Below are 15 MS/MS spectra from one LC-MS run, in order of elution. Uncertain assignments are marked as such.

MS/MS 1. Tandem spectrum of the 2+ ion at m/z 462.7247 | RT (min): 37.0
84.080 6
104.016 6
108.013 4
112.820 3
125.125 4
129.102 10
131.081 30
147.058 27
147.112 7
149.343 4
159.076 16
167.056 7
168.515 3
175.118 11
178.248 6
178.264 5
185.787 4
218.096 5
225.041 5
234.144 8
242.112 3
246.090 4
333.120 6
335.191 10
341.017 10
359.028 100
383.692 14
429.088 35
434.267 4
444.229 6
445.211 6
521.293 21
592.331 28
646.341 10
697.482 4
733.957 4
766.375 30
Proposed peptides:
1) SAC[+71.0371]ASVTSK [90%]
Fragment assignments: 147.11 is y1+, 234.14 is y2+, 335.19 is y3+, 521.29 is y5+, 592.33 is y6+, 766.38 is y7+, 383.69 is y7++, 159.08 is b2+, 333.12 is b3+, 129.10 is y1-H2O+, 131.08 is a2+, 84.08 is Imm-K-NH3

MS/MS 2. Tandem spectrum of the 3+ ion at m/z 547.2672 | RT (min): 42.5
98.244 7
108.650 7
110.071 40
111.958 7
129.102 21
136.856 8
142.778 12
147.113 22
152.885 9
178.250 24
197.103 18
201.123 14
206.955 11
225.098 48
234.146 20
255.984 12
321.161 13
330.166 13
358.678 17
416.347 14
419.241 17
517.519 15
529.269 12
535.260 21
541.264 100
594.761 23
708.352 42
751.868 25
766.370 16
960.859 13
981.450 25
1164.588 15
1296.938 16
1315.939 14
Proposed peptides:
1) HSPISHGSAC[+71.0371]ASVTSK [90%]
Fragment assignments: 147.11 is y1+, 234.15 is y2+, 766.37 is y7+, 708.35 is y14++, 751.87 is y15++, 225.10 is b2+, 330.17 is b6++, 358.68 is b7++, 129.10 is y1-H2O+, 321.16 is b6-H2O++, 594.76 is b12-H2O++, 197.10 is a2+, 541.26 is precursor-H2O+++, 201.12 is int. IS, 110.07 is Imm-H

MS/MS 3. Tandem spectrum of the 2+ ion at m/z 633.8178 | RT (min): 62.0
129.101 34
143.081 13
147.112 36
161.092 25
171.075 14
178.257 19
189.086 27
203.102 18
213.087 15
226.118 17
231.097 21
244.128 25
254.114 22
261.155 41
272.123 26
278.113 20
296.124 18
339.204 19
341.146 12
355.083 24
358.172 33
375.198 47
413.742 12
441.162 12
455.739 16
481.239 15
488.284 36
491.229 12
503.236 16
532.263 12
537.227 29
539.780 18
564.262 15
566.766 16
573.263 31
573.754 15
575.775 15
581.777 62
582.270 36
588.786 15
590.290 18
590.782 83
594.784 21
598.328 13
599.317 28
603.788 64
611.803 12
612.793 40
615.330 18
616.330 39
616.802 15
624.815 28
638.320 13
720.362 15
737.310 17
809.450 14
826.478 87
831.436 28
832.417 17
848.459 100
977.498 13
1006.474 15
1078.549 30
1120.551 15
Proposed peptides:
1) STTEPIQLNNK with a sodium ion in place of a proton (+21.982 Da) (unlocalised) [90%]
Fragment assignments: 147.11 is y1+, 261.16 is y2+, 375.20 is y3+, 488.28 is y4+, 616.33 is y5+, 826.48 is y7+, 413.74 is y7++, 977.50 is y8+, 1078.55 is y9+, 539.78 is y9++, 189.09 is b2+, 441.16 is b4+, 1006.47 is b9+, 129.10 is y1-H2O+, 244.13 is y2-NH3+, 358.17 is y3-NH3+, 599.32 is y5-NH3+, 809.45 is y7-NH3+, 171.08 is b2-H2O+, 272.12 is b3-H2O+, 161.09 is a2+, 624.82 is precursor-H2O++, 339.20 is int. PIQ

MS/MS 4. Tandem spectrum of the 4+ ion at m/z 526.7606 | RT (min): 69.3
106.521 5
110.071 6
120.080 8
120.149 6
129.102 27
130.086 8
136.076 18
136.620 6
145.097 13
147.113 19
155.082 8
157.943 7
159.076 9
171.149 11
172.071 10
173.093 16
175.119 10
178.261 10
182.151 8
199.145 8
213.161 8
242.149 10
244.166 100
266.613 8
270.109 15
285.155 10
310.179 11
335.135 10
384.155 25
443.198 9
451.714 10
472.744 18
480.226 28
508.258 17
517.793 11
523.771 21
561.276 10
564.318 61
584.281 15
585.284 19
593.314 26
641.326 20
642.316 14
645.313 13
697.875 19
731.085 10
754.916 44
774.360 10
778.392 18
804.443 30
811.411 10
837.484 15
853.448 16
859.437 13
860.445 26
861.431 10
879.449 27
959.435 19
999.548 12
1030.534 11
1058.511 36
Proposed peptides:
1) HHEQLEQGVPGDNVGFNVK [99%]
Fragment assignments: 147.11 is y1+, 564.32 is y5+, 523.77 is y10++, 266.61 is b4++, 645.31 is b5+, 774.36 is b6+, 451.71 is b7++, 959.44 is b8+, 480.23 is b8++, 1058.51 is b9+, 443.20 is b12+++, 129.10 is y1-H2O+, 130.09 is y1-NH3+, 593.31 is y12-NH3++, 778.39 is y15-NH3++, 270.11 is int. PGD, 285.16 is int. QGV, 384.16 is int. PGDN, 508.26 is int. HEQL, 110.07 is Imm-H, 120.08 is Imm-F

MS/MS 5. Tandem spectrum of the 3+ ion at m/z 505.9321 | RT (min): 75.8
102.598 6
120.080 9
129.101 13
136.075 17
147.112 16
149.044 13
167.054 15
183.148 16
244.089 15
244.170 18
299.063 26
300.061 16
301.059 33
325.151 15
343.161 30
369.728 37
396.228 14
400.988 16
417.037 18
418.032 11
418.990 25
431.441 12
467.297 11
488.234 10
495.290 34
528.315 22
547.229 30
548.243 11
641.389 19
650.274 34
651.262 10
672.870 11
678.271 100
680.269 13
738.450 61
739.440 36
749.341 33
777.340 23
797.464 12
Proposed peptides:
1) RSMDGMVPIANVPK isolated at M+1 [90%]
Fragment assignments: 147.11 is y1+, 528.32 is y5+, 641.39 is y6+, 738.45 is y7+, 369.73 is y7++, 547.23 is b5+, 678.27 is b6+, 777.34 is b7+, 129.10 is y1-H2O+, 650.27 is a6+, 749.34 is a7+, 495.29 is int. PIANV

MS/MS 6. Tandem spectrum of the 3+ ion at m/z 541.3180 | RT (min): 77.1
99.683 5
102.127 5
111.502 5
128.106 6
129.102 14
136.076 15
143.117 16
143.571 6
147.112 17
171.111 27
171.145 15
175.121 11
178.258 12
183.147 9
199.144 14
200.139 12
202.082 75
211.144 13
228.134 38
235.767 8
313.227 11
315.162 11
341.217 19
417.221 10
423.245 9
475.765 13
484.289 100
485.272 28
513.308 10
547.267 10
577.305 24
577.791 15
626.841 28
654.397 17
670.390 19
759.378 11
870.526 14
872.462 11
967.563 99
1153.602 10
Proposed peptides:
1) SNLGGIIPTVNGKPVR [85%]
Fragment assignments: 175.12 is y1+, 670.39 is y6+, 870.53 is y8+, 967.56 is y9+, 484.29 is y9++, 654.40 is y13++, 202.08 is b2+, 315.16 is b3+, 475.77 is y9-NH3++, 143.12 is int. LG-CO, 171.11 is int. LG, 200.14 is int. NL-CO, 211.14 is int. IP, 228.13 is int. NL, 341.22 is int. LGGI

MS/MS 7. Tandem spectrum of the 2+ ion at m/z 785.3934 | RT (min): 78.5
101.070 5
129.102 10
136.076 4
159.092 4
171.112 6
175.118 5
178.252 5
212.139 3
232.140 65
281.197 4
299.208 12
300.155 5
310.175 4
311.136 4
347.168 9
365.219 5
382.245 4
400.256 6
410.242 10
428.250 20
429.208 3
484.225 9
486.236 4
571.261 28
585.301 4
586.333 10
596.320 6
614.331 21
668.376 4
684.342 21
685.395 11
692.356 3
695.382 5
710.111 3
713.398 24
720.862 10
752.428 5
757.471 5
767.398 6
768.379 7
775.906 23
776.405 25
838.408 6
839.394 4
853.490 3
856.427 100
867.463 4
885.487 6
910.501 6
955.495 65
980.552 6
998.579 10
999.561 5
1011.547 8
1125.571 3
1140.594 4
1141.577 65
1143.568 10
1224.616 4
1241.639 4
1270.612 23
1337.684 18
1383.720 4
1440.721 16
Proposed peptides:
1) EAQTETGTPFVVYK [90%]
Fragment assignments: 310.18 is y2+, 752.43 is y6+, 853.49 is y7+, 910.50 is y8+, 1011.55 is y9+, 1140.59 is y10+, 1241.64 is y11+, 1440.72 is y13+, 720.86 is y13++, 129.10 is y1-H2O+, 1224.62 is y11-NH3+, 311.14 is b3-H2O+, 101.07 is Imm-Q, 136.08 is Imm-Y

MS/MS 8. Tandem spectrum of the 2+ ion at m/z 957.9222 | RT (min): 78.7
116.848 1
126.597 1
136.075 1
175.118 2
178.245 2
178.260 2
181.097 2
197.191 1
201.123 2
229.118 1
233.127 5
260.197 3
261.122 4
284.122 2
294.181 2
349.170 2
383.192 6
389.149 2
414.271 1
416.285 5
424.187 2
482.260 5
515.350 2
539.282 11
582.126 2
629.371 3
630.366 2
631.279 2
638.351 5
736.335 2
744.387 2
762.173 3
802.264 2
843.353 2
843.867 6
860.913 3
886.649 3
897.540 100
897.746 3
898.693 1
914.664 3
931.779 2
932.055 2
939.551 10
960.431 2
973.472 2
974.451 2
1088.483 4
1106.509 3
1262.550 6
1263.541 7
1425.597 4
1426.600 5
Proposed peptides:
1) EVPYYC[+71.0371]DNDDNNIIR isolated at M+1 [90%]
Fragment assignments: 175.12 is y1+, 629.37 is y5+, 744.39 is y6+, 973.47 is y8+, 1088.48 is y9+, 1262.55 is y10+, 1425.60 is y11+, 843.35 is y13++, 229.12 is b2+, 201.12 is a2+, 136.08 is Imm-Y, 1426.60 is y11+ isotope

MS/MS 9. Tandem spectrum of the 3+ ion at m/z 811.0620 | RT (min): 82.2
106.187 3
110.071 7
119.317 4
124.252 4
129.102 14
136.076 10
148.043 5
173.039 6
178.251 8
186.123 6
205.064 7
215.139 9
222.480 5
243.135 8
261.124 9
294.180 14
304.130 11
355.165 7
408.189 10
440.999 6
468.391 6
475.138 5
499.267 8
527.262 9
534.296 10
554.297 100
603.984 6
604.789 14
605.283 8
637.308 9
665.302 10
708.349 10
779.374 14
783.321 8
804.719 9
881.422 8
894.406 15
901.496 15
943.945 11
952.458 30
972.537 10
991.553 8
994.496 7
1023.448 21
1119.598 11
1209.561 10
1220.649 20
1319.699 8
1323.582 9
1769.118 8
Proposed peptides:
1) ELFHPEQLIN(+0.98)GKEDAANNYAR isolated at M+1 [90%]
Fragment assignments: 637.31 is y5+, 708.35 is y6+, 779.37 is y7+, 894.41 is y8+, 1023.45 is y9+, 604.79 is y11++, 1323.58 is y12+, 952.46 is y17++, 243.14 is b2+, 527.26 is b4+, 881.42 is b7+, 994.50 is b8+, 554.30 is b9++, 943.95 is y17-NH3++, 215.14 is a2+, 499.27 is a4+, 804.72 is precursor-H2O+++, 186.12 is int. GK, 110.07 is Imm-H, 136.08 is Imm-Y

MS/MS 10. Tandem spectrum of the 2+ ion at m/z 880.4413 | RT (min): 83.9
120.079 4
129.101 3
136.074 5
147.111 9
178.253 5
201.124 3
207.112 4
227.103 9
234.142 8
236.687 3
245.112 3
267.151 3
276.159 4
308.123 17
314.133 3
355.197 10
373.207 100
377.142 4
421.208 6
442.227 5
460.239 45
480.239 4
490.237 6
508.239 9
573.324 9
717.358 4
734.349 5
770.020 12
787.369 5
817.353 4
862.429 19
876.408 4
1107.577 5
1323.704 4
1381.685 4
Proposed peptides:
1) KQ(+0.98)QTIDEQSQISPEK [20%]
2) KQQTIDEQ(+0.98)SQISPEK [15%]
3) KQQTIDEQSQ(+0.98)ISPEK [15%]
4) KQQ(+0.98)TIDEQSQISPEK [15%]
Fragment assignments, assuming the first: 147.11 is y1+, 276.16 is y2+, 373.21 is y3+, 460.24 is y4+, 573.32 is y5+, 129.10 is y1-H2O+, 355.20 is y3-H2O+, 442.23 is y4-H2O+, 734.35 is b13-NH3++, 201.12 is int. IS, 227.10 is int. PE, 314.13 is int. SPE

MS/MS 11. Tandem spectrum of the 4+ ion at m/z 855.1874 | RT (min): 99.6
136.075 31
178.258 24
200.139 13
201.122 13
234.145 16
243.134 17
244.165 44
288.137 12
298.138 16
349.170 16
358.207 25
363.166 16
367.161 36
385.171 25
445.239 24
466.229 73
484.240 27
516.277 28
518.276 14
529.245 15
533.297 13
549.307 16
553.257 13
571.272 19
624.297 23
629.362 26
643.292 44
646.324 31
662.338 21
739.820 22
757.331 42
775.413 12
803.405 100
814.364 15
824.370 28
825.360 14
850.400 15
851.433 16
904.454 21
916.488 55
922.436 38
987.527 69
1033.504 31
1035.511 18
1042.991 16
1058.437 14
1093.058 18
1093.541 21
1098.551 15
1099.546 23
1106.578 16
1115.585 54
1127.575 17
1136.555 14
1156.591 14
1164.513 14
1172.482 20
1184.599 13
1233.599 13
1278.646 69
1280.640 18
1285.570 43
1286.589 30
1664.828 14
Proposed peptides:
1) AVQHISGDGGLANAAAIAHPSFVSIEEIEAIDSK [90%]
Fragment assignments: 234.15 is y2+, 349.17 is y3+, 533.30 is y5+, 662.34 is y6+, 775.41 is y7+, 904.45 is y8+, 1033.50 is y9+, 1233.60 is y11+, 1156.59 is y22++, 549.31 is b5+, 922.44 is b10+, 1035.51 is b11+, 1106.58 is b12+, 646.32 is b14++, 1093.06 is b23++, 1136.56 is b24++, 1664.83 is y33-H2O++, 1127.58 is b24-H2O++, 1184.60 is b25-NH3++

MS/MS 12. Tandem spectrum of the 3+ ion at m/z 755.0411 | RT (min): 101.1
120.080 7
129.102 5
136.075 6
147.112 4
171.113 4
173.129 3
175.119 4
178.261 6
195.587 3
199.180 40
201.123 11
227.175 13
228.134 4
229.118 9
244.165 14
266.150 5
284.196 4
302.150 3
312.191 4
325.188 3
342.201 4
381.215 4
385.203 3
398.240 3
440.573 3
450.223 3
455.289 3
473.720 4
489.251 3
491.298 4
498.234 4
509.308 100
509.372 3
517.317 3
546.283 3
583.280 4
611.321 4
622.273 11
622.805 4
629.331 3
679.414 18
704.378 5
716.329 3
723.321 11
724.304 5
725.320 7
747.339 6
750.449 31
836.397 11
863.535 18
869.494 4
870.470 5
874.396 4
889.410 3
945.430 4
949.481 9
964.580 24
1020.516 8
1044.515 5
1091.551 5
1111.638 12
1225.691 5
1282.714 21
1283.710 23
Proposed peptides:
1) PDEAVAYGAAVQAAILTGDESSK [99%]
Fragment assignments: 147.11 is y1+, 450.22 is y4+, 622.27 is y6+, 723.32 is y7+, 836.40 is y8+, 949.48 is y9+, 1020.52 is y10+, 1091.55 is y11+, 546.28 is y11++, 583.28 is b6+, 874.40 is b9+, 945.43 is b10+, 1044.52 is b11+, 129.10 is y1-H2O+, 136.08 is Imm-Y

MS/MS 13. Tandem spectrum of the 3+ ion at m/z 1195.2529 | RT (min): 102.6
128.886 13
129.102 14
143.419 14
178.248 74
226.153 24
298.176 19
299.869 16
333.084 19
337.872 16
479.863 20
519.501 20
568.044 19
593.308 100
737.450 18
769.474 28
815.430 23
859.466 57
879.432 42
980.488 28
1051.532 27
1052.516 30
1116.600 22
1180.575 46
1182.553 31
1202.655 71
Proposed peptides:
1) VGYNPKTVPFVPISGWNGDNM(+15.99)IEATTNAPWYK isolated at M+1 [55%]
Fragment assignments: 593.31 is y4+, 879.43 is y7+, 980.49 is y8+, 1051.53 is y9+, 1180.58 is y10+, 859.47 is b8+, 1202.66 is b11+, 1182.55 is y21-NH3++, 129.10 is a2+, 226.15 is int. PK, 298.18 is int. TVP

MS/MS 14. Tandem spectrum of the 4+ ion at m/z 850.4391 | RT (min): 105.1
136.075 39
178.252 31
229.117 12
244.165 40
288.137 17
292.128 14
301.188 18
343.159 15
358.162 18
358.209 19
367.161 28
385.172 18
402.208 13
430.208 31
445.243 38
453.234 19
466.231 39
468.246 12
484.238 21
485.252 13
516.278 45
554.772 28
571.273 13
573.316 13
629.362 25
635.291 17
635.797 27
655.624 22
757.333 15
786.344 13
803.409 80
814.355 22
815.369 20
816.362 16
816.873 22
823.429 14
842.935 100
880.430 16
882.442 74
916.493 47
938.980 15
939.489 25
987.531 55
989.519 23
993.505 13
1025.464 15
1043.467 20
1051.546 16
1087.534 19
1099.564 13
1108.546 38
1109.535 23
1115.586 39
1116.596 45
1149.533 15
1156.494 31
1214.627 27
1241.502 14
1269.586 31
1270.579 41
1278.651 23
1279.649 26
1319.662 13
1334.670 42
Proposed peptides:
1) SASQHAGLAGLDISTLLPFGQPVIVNDHN(+0.98)PNSK [50%]
2) SASQHAGLAGLDISTLLPFGQPVIVN(+0.98)DHNPNSK [30%]
The doubt is over which residue is modified.
Fragment assignments, assuming the first: 445.24 is y4+, 1025.46 is y9+, 1334.67 is y12+, 882.44 is y16++, 938.98 is y17++, 880.43 is b10+, 993.51 is b11+, 1108.55 is b12+, 554.77 is b12++, 1279.65 is y24-H2O++, 939.49 is y17++ isotope

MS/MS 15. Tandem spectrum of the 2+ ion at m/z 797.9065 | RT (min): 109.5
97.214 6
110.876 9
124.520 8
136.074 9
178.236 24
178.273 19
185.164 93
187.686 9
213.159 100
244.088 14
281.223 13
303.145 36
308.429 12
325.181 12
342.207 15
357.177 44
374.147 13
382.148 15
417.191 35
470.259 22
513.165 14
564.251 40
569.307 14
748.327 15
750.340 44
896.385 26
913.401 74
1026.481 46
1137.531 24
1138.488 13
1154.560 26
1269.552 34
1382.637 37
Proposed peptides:
1) VLLDQIYWFNHF [99%]
Fragment assignments: 303.15 is y2+, 417.19 is y3+, 564.25 is y4+, 750.34 is y5+, 913.40 is y6+, 1026.48 is y7+, 1154.56 is y8+, 1269.55 is y9+, 1382.64 is y10+, 213.16 is b2+, 896.39 is y6-NH3+, 1137.53 is y8-NH3+, 185.16 is a2+, 357.18 is int. LDQ, 470.26 is int. LLDQ, 136.07 is Imm-Y

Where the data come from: Recorded for this sample: organism: Saccharomyces cerevisiae. The sample was digested using trypsin. The fragmentation method was HCD.